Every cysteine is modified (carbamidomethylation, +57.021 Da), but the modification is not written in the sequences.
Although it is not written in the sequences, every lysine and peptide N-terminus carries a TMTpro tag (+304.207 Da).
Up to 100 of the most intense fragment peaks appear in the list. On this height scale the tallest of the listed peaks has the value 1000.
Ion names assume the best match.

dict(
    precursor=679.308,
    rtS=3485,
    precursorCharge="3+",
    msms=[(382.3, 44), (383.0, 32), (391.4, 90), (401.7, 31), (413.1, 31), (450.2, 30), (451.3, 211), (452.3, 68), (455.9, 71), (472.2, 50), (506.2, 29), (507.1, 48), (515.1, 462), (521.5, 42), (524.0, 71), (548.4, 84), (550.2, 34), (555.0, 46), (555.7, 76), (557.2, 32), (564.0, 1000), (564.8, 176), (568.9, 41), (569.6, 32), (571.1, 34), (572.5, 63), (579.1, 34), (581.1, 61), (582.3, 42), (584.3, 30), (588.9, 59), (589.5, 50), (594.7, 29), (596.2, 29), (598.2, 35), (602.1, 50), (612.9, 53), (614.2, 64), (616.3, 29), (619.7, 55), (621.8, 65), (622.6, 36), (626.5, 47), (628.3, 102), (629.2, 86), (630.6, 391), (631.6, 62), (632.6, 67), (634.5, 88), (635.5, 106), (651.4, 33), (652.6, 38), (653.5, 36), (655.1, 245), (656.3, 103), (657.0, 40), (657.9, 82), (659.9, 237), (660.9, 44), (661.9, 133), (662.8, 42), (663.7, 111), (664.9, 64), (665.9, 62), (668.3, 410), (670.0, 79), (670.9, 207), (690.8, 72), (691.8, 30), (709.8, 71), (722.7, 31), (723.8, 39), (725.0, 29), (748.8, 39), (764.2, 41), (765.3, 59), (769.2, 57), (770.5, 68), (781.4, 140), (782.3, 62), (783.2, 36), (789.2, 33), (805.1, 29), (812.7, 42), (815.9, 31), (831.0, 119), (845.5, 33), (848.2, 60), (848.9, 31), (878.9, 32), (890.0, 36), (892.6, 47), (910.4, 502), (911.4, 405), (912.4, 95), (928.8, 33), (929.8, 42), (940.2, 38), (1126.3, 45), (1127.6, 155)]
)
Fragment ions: 391.4 b4(2+); 413.1 y3; 515.1 y8(2+); 557.2 y5-98; 564.0 y9(2+); 628.3 y10(2+); 634.5 b8(2+); 655.1 y5; 668.3 b3; 769.2 y6; 781.4 b4; 782.3 b4 iso1; 910.4 b5; 1126.3 y9
Plausible peptides:
  FESLEPEMNNQAS(ph)R (confidence 99%)
Monoisotopic mass: 2034.9043 Da | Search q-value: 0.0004 | Source protein: Spectrin beta chain, non-erythrocytic 1 (Sptbn1, Q62261) | Observed mass: 2034.902 Da

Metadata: The sample material stems from Mus musculus. Sample details: strain: Collaborative Cross strains (mixed in multiplex); material: kidney; treatment: fasted 6 hours; extract: Fe-NTA phosphopeptide enrichment; multiplexed samples: male and female mice of 58 Collaborative Cross strains plus pooled reference. Protease: trypsin. Fragment ions were generated by CID. Fragment masses are of low resolution, good to about 0.5 m/z.